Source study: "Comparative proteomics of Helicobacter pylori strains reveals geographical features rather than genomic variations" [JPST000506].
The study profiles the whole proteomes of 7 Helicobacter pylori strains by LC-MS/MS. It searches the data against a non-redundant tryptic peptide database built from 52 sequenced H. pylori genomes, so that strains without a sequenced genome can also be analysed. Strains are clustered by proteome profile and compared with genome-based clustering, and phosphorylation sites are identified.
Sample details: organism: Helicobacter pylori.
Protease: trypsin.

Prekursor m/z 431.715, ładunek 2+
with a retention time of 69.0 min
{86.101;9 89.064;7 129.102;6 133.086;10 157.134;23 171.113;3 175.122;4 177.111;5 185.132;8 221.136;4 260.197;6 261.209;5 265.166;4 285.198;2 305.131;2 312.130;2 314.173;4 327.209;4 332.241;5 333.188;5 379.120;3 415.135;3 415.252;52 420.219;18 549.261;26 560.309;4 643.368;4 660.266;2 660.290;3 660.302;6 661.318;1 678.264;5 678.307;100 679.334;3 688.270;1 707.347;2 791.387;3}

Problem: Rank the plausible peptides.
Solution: AIEESSAR
ID confidence: 0.99

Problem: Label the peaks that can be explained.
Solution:
a2: 157.134
y1: 175.122
b3: 314.173
y3: 333.188
y4: 420.219
y5: 549.261
y6-H2O: 660.290
y6: 678.307
y7: 791.387

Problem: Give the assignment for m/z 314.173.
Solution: The peak at m/z 314.173 is assigned to b3, which represents the first 3 residues (AIE), charge 1+.

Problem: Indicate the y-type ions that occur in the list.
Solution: y1, y3, y4, y5, y6 and y7.

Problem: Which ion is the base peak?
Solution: Identity of m/z 678.307: y6 - the last 6 residues (EESSAR), charge 1+.